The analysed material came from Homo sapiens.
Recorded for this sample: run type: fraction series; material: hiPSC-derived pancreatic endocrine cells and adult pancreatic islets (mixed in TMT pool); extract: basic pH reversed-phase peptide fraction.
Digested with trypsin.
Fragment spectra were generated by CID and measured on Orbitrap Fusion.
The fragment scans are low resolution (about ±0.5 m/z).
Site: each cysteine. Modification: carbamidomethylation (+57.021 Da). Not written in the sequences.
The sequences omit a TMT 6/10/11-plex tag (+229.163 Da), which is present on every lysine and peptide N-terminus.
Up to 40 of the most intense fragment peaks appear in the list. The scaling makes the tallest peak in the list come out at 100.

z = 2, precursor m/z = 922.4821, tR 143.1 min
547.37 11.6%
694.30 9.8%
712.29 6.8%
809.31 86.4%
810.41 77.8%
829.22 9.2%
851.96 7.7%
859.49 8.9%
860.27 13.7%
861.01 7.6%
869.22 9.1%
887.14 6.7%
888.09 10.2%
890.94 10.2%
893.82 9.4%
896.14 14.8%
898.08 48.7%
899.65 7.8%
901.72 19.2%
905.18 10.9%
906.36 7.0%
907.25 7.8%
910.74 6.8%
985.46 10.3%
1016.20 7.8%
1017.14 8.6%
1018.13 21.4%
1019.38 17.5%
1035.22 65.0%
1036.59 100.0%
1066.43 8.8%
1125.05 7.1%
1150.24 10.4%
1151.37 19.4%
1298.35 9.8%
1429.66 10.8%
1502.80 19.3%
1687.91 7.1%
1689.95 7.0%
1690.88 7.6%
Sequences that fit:
1. IGFFN[Deamidated]QQYAEQLR (prob. 30%)
Explained peaks:
547.37 11.6% "b(3)"
694.30 9.8% "b(4)"
712.29 6.8% "n/a"
809.31 86.4% "b(5)"
810.41 77.8% "n/a"
829.22 9.2% "n/a"
851.96 7.7% "n/a"
859.49 8.9% "n/a"
860.27 13.7% "n/a"
861.01 7.6% "n/a"
869.22 9.1% "n/a"
887.14 6.7% "n/a"
888.09 10.2% "n/a"
890.94 10.2% "n/a"
893.82 9.4% "n/a"
896.14 14.8% "n/a"
898.08 48.7% "n/a"
899.65 7.8% "n/a"
901.72 19.2% "n/a"
905.18 10.9% "n/a"
906.36 7.0% "n/a"
907.25 7.8% "y(7)"
910.74 6.8% "n/a"
985.46 10.3% "n/a"
1016.20 7.8% "n/a"
1017.14 8.6% "n/a"
1018.13 21.4% "n/a"
1019.38 17.5% "n/a"
1035.22 65.0% "y(8)"
1036.59 100.0% "n/a"
1066.43 8.8% "n/a"
1125.05 7.1% "n/a"
1150.24 10.4% "y(9)"
1151.37 19.4% "n/a"
1298.35 9.8% "n/a"
1429.66 10.8% "n/a"
1502.80 19.3% "n/a"
1687.91 7.1% "n/a"
1689.95 7.0% "n/a"
1690.88 7.6% "n/a"